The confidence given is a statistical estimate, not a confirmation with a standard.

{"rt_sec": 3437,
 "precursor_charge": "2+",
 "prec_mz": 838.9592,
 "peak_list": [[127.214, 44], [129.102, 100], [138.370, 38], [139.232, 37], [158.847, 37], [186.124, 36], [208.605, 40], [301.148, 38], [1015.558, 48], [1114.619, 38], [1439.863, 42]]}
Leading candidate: GKDYVVEDGDILLIK [0.90]
PTMs: none
Theoretical neutral mass: 1675.9033 Da
Precursor mass error: +0.4 ppm
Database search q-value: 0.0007
Protein: Obg-like ATPase 1 (ASPBRDRAFT_122179, A0A1L9UQP3)
Location: 374-388
Precursor neutral mass: 1675.904 Da
Order not fixed by the main ion series: G1-K2, Y4-V5, E7-K15
Ion assignments: {"y9": 1015.558, "y10": 1114.619, "b2": 186.124, "b3": 301.148, "y1-H2O": 129.102}

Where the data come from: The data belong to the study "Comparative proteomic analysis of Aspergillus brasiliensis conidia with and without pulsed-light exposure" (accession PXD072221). The biological source of the sample is Aspergillus brasiliensis CBS 101740. Sample details: strain: CBS 101740; material: conidia; treatment: pulsed light; dose: 1.24 J/cm2. Proteins were subjected to digestion with trypsin. Instrument used: Q Exactive HF.